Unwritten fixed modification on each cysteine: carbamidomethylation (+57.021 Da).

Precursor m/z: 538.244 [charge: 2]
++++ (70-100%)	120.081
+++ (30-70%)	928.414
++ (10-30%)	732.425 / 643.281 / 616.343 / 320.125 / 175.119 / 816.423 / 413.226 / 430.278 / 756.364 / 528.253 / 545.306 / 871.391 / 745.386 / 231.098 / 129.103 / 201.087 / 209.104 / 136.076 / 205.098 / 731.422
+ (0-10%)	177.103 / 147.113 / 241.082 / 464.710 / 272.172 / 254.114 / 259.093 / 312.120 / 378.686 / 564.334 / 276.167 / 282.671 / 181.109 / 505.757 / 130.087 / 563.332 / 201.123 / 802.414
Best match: FGDLDDHTR
Estimated confidence: 99%
PTMs: none
Elemental formula: C45H66N14O17
Calculated mass: 1074.4730 Da
Cleavages seen: 8 of 8
Fragment annotation:
| m/z | ion |
|---|---|
| 175.119 | y1 +R |
| 276.167 | y2 +T |
| 413.226 | y3 +H |
| 528.253 | y4 +D |
| 643.281 | y5 +D |
| 756.364 | y6 +L |
| 378.686 | y6²⁺ |
| 871.391 | y7 +D |
| 928.414 | y8 +G |
| 464.710 | y8²⁺ |
| 205.098 | b2 +FG |
| 320.125 | b3 +D |
| 177.103 | a2 |
| 120.081 | F immonium |

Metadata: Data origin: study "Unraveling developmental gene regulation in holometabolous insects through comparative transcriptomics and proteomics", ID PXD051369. The sample is from Bombyx mori. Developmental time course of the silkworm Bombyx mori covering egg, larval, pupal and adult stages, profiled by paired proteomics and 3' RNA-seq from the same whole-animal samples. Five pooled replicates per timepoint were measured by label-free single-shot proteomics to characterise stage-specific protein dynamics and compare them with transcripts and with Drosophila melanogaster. Conditions of this sample: material: whole animal; time: pupa, day 3 post-pupation; stage: pupa. Proteolytic enzyme: trypsin. Fragmentation: HCD; instrument: Orbitrap Exploris 480.